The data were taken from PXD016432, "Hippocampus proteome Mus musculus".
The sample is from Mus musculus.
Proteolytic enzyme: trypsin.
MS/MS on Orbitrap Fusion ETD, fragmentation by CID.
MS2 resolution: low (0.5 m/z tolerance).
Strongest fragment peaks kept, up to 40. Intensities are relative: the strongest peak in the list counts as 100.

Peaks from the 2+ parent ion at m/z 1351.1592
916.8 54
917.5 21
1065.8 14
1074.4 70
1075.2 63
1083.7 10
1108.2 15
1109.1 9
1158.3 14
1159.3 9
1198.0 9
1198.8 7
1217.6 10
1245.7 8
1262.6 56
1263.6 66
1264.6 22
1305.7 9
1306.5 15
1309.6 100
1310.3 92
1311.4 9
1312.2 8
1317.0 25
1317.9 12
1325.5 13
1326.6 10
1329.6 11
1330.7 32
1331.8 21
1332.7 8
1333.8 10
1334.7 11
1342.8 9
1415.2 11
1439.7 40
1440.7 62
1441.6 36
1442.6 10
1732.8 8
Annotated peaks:
ion	m/z
y10	1262.6
y16^2+	916.8
y19^2+	1074.4
b13	1439.7
y10-NH3	1245.7
b12-H2O	1306.5
Likeliest peptide: YYLDSLDRIGAGDYQPTEQDILR - tentative